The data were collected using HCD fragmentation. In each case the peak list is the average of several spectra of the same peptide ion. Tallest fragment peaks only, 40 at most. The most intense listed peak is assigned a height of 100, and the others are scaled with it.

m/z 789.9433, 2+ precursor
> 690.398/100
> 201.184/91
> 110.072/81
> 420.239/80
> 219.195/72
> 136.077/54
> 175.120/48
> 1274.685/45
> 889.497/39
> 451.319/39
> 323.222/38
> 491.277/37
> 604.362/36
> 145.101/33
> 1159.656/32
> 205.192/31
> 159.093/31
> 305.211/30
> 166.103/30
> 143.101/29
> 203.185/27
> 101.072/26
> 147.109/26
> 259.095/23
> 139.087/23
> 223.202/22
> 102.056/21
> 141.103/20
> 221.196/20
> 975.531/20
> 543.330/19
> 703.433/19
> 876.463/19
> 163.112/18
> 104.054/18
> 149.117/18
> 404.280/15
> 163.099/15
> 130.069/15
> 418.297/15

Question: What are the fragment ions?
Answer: 175.120 y1 | 305.211 tag ion | 420.239 b1 | 491.277 b2 | 543.330 y5 | 604.362 b3 | 690.398 y6 | 703.433 b4 | 876.463 y8 | 889.497 b6 | 975.531 y9 | 1159.656 y11

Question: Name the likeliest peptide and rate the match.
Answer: (+304.21)-DALVADFPGLTR
Match probability: 0.99